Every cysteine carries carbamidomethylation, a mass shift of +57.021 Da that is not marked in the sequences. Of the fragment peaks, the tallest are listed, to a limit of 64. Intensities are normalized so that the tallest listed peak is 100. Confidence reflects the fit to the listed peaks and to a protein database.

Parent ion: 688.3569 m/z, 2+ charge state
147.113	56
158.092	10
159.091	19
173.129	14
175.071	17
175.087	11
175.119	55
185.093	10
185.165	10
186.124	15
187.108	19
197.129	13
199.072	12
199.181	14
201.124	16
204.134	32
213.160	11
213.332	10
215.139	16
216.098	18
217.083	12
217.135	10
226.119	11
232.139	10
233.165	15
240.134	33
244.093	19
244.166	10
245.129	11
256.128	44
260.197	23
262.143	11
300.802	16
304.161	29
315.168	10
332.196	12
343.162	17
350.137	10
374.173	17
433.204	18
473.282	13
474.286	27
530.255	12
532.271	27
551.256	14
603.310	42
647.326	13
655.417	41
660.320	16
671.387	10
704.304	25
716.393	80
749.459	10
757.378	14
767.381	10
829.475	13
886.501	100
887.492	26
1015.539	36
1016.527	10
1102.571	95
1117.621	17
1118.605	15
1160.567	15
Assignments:
175.119 → y1
304.161 → y2
433.204 → y3
532.271 → y4
603.310 → y5
716.393 → y6
829.475 → y7
886.501 → y8
1015.539 → y9
1102.571 → y10
175.071 → b2
660.320 → b7
158.092 → y1-NH3
256.128 → b3-H2O
343.162 → b4-H2O
187.108 → internal SV
199.072 → internal SE-H2O
217.083 → internal SE
Top candidate: SSVSEGILAVEER
Match confidence: almost certain, 99%
Next best: n/a
Modified residues: none
Chemical formula: C57H98N16O23
Monoisotopic mass: 1374.6991 Da
Mass error: +0.1 ppm
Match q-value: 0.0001

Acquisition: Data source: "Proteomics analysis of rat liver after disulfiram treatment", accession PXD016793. Species: Rattus norvegicus. Sample conditions: strain: Sprague-Dawley; material: liver; treatment: none (standard diet alone); dose: 0 mg/kg body weight; medium: standard diet; time: 12 weeks. Enzymatic digestion was performed using trypsin. Fragment spectra were generated by HCD and measured on Q Exactive.